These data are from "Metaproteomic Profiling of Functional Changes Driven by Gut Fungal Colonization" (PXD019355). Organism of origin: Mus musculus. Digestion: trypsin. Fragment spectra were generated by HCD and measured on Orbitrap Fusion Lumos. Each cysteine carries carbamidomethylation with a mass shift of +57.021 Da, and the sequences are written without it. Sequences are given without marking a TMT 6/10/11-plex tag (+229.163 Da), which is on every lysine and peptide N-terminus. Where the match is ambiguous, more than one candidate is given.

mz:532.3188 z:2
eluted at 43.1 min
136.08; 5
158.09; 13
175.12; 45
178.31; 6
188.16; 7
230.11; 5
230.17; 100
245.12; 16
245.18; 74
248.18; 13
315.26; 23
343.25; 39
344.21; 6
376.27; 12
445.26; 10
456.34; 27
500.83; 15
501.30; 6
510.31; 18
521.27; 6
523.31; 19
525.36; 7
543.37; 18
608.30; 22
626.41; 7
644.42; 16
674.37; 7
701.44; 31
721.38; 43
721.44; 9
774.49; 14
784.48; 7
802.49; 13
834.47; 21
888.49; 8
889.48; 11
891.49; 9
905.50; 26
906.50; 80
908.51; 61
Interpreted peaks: 158.09 y1-NH3 | 175.12 y1 | 230.17 intact tag | 245.12 y2-NH3 | 315.26 a1 | 343.25 b1 | 456.34 b2 | 521.27 y5 | 523.31 parent-H2O^2+ | 525.36 b3-H2O | 543.37 b3 | 608.30 y6 | 626.41 b4-H2O | 644.42 b4 | 701.44 b5 | 721.38 y7 | 774.49 a6 | 784.48 b6-H2O | 802.49 b6
Top candidate: LLSTGTSR
Chance of being right: 99%
Modifications: only the fixed ones
Chemical formula: C42[13C]4H83N12[15N]O15
Theoretical neutral mass: 1062.6236 Da
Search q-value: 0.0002
Protein: Coronin-2A (Coro2a, Q8C0P5)
Organism: Mus musculus
Observed mass: 1062.623 Da
Order not shown by the fragments: none